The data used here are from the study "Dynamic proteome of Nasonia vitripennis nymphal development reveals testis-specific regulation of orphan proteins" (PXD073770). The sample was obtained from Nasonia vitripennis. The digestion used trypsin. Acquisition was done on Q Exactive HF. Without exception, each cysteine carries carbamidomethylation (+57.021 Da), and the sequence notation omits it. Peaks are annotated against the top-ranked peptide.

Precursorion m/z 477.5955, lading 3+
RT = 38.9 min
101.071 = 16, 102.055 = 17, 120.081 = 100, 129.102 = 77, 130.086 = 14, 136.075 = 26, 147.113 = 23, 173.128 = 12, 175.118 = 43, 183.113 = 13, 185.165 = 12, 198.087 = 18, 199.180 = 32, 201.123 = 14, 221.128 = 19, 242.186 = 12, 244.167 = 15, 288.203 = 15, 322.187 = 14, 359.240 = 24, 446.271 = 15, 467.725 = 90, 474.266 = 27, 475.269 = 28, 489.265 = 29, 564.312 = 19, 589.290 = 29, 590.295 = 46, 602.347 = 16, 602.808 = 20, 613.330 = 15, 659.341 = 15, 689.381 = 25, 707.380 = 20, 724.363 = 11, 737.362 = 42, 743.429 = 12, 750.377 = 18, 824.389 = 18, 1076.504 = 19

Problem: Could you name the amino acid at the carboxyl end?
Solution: Lysine, symbol K.

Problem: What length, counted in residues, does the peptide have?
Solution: Residue count: 12.

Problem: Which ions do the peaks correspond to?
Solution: [(147.113, "y1"), (489.265, "y4"), (602.347, "y5"), (689.381, "y6"), (1076.504, "y9"), (602.808, "y10^2"), (659.341, "y11^2"), (129.102, "y1-18"), (130.086, "y1-17"), (242.186, "y2-18"), (199.180, "a2"), (102.055, "imm E")]

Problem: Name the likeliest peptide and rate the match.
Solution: LLKEEESLDNIK
How sure: 99%